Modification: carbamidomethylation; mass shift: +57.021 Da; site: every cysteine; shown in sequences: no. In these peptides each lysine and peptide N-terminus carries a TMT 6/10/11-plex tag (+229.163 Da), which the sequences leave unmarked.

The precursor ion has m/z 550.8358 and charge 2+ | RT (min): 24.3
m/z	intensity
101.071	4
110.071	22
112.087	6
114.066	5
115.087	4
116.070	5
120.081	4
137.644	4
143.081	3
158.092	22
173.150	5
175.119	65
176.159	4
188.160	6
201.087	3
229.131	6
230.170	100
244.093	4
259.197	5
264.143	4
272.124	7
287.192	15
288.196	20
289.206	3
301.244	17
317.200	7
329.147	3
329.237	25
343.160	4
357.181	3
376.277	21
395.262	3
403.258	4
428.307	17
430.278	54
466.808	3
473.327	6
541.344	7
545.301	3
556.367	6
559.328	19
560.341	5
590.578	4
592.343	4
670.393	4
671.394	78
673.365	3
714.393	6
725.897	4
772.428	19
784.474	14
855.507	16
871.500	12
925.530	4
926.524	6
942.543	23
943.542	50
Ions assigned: 175.119 [y1 +R]; 430.278 [y4 +LAA]; 545.301 [y5 +D]; 673.365 [y6 +Q]; 772.428 [y7 +V]; 329.237 [b1 +V]; 428.307 [b2 +V]; 556.367 [b3 +Q]; 671.394 [b4 +D]; 784.474 [b5 +L]; 855.507 [b6 +A]; 158.092 [y1-NH3]; 229.131 [y2-NH3]; 301.244 [a1]; 115.087 [AA-CO internal]; 143.081 [AA internal]; 244.093 [QD internal]; 343.160 [VQD internal]; 101.071 [immonium Q]; 112.087 [immonium R-NH3]; 230.170 [cleaved tag]
Assignment: VVQDLAAR
Match probability: 0.99
Other contenders: none found
Error: +1.6 ppm
Intensity explained: 61%
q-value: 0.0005
Organism: Homo sapiens
Precursor neutral mass: 1099.657 Da
Order not shown by the fragments: none

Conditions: Sample source (organism): Homo sapiens. Quantitative proteomics comparing synovial tissue from rheumatoid arthritis and osteoarthritis patients undergoing joint replacement. Patient samples were pooled into three groups per disease, TMT-labelled, combined into one multiplex and fractionated by high pH reversed phase; each run is one fraction of the mixed sample. Sample details: run type: fraction series; material: synovial tissue; mixed groups: rheumatoid arthritis pools and osteoarthritis pools; extract: high pH reversed-phase peptide fraction. Enzymatic digestion was performed using trypsin. Data were collected with HCD fragmentation on Q Exactive.